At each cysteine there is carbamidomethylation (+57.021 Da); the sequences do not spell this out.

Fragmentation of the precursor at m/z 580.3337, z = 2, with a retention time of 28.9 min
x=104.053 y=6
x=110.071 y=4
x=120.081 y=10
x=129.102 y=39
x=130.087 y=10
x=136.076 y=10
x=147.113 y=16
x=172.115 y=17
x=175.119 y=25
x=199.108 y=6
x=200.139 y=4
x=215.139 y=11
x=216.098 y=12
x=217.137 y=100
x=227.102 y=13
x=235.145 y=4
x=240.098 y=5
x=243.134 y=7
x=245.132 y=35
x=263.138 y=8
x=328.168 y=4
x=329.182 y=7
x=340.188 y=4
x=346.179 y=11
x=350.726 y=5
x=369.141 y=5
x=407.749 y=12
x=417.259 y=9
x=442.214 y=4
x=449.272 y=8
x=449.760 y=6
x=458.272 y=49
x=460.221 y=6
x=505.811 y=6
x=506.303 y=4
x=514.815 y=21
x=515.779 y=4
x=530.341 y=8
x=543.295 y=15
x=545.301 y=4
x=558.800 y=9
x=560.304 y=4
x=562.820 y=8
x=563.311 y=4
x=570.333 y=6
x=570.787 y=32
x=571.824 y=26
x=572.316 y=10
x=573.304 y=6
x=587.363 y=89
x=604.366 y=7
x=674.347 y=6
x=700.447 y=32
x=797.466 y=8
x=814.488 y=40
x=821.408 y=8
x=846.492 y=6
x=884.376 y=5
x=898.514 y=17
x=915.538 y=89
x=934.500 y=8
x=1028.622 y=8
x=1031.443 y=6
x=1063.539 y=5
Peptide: MLTNLGLNKR
Certainty: 0.99
Mods: none | Elemental formula: C49H90N16O14S | Monoisotopic mass: 1158.6543 Da | Precursor error: -1.3 ppm | Cleavages seen: 8 of 9 | Neutral mass: 1158.653 Da | Stretches of unproven order: N8-K9
Fragment annotation:
217.137,a2
915.538,y8
587.363,y5
458.272,y8(2+)
814.488,y7
245.132,b2
700.447,y6
571.824,precursor-NH3(2+)
175.119,y1
514.815,y9(2+)
898.514,y8-NH3
216.098,int. TN
407.749,y7(2+)
346.179,b3
215.139,int. LT
417.259,y3
797.466,y7-NH3
1028.622,y9
530.341,y4
449.272,y8-H2O(2+)
329.182,int. LTN
104.053,immonium M
505.811,y9-H2O(2+)
460.221,b4
449.760,y8-NH3(2+)
570.333,y5-NH3
573.304,b5
350.726,y6(2+)
328.168,b3-H2O
442.214,b4-H2O
506.303,y9-NH3(2+)

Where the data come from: The spectra were recorded with HCD fragmentation. Origin: chemical peptide synthesis.